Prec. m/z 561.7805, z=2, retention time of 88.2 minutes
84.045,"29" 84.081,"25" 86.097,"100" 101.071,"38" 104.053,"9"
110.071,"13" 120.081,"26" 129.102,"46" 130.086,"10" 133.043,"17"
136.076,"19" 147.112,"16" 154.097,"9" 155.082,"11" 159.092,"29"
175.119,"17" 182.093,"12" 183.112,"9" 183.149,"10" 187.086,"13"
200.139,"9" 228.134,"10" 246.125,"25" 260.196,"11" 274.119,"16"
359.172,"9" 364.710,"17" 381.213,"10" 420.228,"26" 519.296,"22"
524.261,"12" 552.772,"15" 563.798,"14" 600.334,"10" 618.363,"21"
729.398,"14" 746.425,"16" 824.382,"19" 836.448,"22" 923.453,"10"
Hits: {"QAVWNYWR": "99%"}
PTMs: none
Elemental formula: C54H71N15O12
Precursor mass error: +5.1 ppm
Explained intensity: 26%
Bonds covered: 4 of 7
Source protein: C2H2-type domain-containing protein (NEMVEDRAFT_v1g201344, A7RS72)
Residues: 484-491
Protein's organism: Nematostella vectensis
Residues whose order the peaks leave open: Q1-A2, W4-N5, Y6-W7
Assigned peaks: 84.045 immonium Q-NH3, 101.071 a1, 136.076 immonium Y, 159.092 immonium W, 175.119 y1, 182.093 b2-H2O, 524.261 y3, 552.772 precursor-H2O 2+, 824.382 y5, 923.453 y6

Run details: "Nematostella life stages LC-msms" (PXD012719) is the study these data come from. Biological source: Nematostella vectensis. The sample was digested using trypsin. Instrument used: Q Exactive. Fragmentation used: HCD.